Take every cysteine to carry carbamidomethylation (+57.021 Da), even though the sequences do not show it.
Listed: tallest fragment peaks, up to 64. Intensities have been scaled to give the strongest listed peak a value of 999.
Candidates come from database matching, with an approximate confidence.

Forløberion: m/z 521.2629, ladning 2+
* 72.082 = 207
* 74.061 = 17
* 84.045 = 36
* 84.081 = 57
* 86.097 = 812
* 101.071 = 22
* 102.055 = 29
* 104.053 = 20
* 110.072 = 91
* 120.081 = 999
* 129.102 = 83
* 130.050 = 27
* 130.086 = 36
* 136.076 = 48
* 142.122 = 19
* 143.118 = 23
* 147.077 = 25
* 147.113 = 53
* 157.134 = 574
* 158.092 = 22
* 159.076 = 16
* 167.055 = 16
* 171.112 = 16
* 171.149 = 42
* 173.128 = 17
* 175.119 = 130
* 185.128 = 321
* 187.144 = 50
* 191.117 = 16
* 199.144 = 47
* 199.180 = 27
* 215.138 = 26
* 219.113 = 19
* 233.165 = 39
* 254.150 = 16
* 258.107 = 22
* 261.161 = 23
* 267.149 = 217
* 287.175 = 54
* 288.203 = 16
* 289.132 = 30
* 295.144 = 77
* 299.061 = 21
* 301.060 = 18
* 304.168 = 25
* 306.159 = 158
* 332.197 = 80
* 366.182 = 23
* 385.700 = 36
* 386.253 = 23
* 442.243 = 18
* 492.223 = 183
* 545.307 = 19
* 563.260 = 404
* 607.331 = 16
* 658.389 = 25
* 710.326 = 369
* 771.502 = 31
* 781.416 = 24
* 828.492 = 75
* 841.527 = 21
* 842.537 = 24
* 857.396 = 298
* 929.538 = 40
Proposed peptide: ALFFAGEMR - 0.99
Matched intensity: 77% | Bond coverage: 6 of 8 | Source protein: ATPase (MXAN_3976, Q1D5B7) | Neutral mass: 1040.511 Da | Order not shown by the fragments: A1-L2, G6-E7
Peak labels:
* 72.082 = 207 unknown
* 74.061 = 17 unknown
* 84.045 = 36 E-H2O immonium
* 84.081 = 57 unknown
* 86.097 = 812 L/I immonium
* 101.071 = 22 unknown
* 102.055 = 29 E immonium
* 104.053 = 20 M immonium
* 110.072 = 91 unknown
* 120.081 = 999 F immonium
* 129.102 = 83 unknown
* 130.050 = 27 unknown
* 130.086 = 36 unknown
* 136.076 = 48 unknown
* 142.122 = 19 unknown
* 143.118 = 23 unknown
* 147.077 = 25 unknown
* 147.113 = 53 unknown
* 157.134 = 574 a2
* 158.092 = 22 y1-NH3
* 159.076 = 16 unknown
* 167.055 = 16 unknown
* 171.112 = 16 unknown
* 171.149 = 42 unknown
* 173.128 = 17 unknown
* 175.119 = 130 y1
* 185.128 = 321 b2
* 187.144 = 50 unknown
* 191.117 = 16 int FA-CO
* 199.144 = 47 unknown
* 199.180 = 27 unknown
* 215.138 = 26 unknown
* 219.113 = 19 int FA
* 233.165 = 39 int LF-CO
* 254.150 = 16 unknown
* 258.107 = 22 int AGE
* 261.161 = 23 int LF
* 267.149 = 217 int FF-CO
* 287.175 = 54 unknown
* 288.203 = 16 unknown
* 289.132 = 30 y2-NH3
* 295.144 = 77 int FF
* 299.061 = 21 unknown
* 301.060 = 18 unknown
* 304.168 = 25 unknown
* 306.159 = 158 y2
* 332.197 = 80 b3
* 366.182 = 23 int FFA
* 385.700 = 36 unknown
* 386.253 = 23 unknown
* 442.243 = 18 unknown
* 492.223 = 183 y4
* 545.307 = 19 unknown
* 563.260 = 404 y5
* 607.331 = 16 unknown
* 658.389 = 25 unknown
* 710.326 = 369 y6
* 771.502 = 31 unknown
* 781.416 = 24 unknown
* 828.492 = 75 unknown
* 841.527 = 21 unknown
* 842.537 = 24 unknown
* 857.396 = 298 y7
* 929.538 = 40 unknown
Apparently also in the isolation window: ITGLLQELR (2+), giving b2 215.14, y2 288.20, y4 545.31, y5 658.39, y7 828.49, y8 929.54

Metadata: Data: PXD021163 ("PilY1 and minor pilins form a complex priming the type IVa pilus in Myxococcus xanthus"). Sample species: Myxococcus xanthus DK 1622. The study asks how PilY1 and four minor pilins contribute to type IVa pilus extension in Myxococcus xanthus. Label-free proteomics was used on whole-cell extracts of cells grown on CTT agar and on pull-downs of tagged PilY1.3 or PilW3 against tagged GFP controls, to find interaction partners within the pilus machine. Conditions of this sample: strain: DK1622 derivative. The digestion used trypsin. Instrument | Q Exactive.